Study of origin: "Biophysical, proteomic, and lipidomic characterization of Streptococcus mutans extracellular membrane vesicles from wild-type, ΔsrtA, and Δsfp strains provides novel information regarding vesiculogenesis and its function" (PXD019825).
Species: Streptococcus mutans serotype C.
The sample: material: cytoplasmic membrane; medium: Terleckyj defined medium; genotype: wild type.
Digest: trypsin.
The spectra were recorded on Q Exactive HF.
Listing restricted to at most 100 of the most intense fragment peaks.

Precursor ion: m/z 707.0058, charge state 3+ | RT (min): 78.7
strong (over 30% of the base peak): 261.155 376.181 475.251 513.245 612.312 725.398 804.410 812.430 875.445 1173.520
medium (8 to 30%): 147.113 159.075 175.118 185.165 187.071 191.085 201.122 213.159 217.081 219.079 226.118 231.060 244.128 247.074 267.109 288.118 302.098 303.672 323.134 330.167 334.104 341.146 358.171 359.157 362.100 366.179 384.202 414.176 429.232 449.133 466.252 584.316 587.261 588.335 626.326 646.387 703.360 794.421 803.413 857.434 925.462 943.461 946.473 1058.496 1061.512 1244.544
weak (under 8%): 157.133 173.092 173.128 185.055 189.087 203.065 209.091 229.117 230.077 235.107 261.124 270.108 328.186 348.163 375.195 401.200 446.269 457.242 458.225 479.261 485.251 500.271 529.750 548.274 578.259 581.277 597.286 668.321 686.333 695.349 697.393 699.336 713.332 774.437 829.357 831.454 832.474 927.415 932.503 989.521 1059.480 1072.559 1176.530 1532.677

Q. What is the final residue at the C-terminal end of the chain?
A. It is lysine (K).

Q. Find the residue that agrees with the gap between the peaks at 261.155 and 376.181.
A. The spacing of 115.026 matches asparagine (N) with deamidation, whose residue mass is 115.027.

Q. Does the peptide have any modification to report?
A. Yes, record deamidation on N17.

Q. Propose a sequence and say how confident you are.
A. VFHEVLSMDDAATDLVN[Deamidated]NK [0.95]

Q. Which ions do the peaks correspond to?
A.
y1: 147.113
y2: 261.155
y3: 376.181
y4: 475.251
y5: 588.335
y6: 703.360
y7: 804.410
y8: 875.445
y9: 946.473
y10: 1061.512
y11: 1176.530
b3: 384.202
b4: 513.245
b5: 612.312
b6: 725.398
b7: 812.430
b8: 943.461
b9: 1058.496
b9^2+: 529.750
b10: 1173.520
b10^2+: 587.261
b11: 1244.544
y2-17: 244.128
y3-18: 358.171
y3-17: 359.157
y4-18: 457.242
y4-17: 458.225
y6-17: 686.333
y8-18: 857.434
b7-18: 794.421
b8-18: 925.462
b10-18^2+: 578.259
a4: 485.251
a5: 584.316
int. DA-28: 159.075
int. AT: 173.092
int. LS-28: 173.128
int. VL-28: 185.165
int. DA: 187.071
int. TD-28: 189.087
int. SM-28: 191.085
int. LS: 201.122
int. DD-28: 203.065
int. VL: 213.159
int. TD: 217.081
int. SM: 219.079
int. EV: 229.117
int. N[Deamidated]N: 230.077
int. DD: 231.060
int. MD: 247.074
int. HE: 267.109
int. ATD-18: 270.108
int. ATD: 288.118
int. DDA: 302.098
int. DLV: 328.186
int. TDL: 330.167
int. SMD: 334.104
int. HEV-18: 348.163
int. MDD: 362.100
int. HEV: 366.179
int. ATDL: 401.200
int. FHE: 414.176
int. EVLS: 429.232
int. SMDD: 449.133
int. HEVL: 479.261

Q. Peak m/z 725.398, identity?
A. What appears at m/z 725.398 is b6, namely the first 6 residues (VFHEVL), charge 1+.